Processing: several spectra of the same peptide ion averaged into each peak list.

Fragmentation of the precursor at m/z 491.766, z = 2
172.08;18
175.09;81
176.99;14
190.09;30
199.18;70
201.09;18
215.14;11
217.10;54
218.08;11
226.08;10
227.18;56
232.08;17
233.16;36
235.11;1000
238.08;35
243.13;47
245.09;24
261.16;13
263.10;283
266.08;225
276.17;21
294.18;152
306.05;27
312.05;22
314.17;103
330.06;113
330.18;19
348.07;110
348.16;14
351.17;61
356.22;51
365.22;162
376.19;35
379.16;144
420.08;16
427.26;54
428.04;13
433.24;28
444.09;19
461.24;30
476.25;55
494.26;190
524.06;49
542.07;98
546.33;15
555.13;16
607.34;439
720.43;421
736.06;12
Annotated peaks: 294.18 [y2 +FK], 365.22 [y3 +A], 494.26 [y4 +E], 607.34 [y5 +I], 720.43 [y6 +I], 263.10 [b2 +DF], 376.19 [b3 +I], 276.17 [y2-H2O], 476.25 [y4-H2O], 245.09 [b2-H2O], 235.11 [a2], 199.18 [internal-II-CO], 201.09 [internal-EA], 215.14 [internal-IE-CO], 227.18 [internal-II], 233.16 [internal-FI-CO], 243.13 [internal-IE], 261.16 [internal-FI], 314.17 [internal-IEA], 348.16 [internal-EAF], 356.22 [internal-IIE], 427.26 [internal-IIEA], 461.24 [internal-IEAF]
Putative IDs: {"DFIIEAFK": "99%"}
Mods: none
Formula: C48H71N9O13
Calculated mass: 981.5171 Da
Matched intensity: 72%
Organism: Escherichia coli
Order taken from the database: D1-F2, F7-K8

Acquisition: Sampled organism(s): Escherichia coli. For these spectra the fragmentation method was HCD.